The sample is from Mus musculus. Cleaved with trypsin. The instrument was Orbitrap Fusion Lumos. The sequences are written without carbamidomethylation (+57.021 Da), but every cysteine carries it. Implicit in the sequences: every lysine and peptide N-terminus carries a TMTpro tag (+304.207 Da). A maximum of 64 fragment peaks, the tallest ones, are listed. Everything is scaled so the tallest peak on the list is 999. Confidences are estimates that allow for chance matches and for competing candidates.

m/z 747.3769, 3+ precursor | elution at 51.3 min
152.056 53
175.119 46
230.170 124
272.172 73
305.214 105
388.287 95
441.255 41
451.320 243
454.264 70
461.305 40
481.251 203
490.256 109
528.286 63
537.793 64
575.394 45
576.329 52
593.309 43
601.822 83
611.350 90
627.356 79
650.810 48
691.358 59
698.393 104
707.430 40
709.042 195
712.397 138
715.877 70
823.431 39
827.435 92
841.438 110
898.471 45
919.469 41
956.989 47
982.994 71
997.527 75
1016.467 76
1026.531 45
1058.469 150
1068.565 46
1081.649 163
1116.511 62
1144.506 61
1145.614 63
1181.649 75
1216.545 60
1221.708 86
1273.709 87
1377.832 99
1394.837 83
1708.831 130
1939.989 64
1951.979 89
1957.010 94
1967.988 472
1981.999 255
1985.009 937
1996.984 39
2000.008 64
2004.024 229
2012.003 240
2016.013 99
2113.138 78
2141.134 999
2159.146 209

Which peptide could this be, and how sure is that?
{"RRS[+79.9663]CDLAGVETCK": 0.99}

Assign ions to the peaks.
  305.214 tag ion
  451.320 y1
  481.251 b5-H3PO4++
  537.793 b6-H3PO4++
  601.822 b8-H3PO4++
  611.350 y2
  650.810 b8++
  712.397 y3
  715.877 b10-H3PO4++
  823.431 y4-H2O
  841.438 y4
  997.527 y6
  1068.565 y7
  1145.614 b7-H3PO4
  1181.649 y8

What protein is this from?
Leucine carboxyl methyltransferase 1 (Lcmt1, A2RTH5), residues 245 to 257.

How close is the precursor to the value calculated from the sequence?
The calculated m/z comes out at 747.3773, for an error of -0.5 ppm.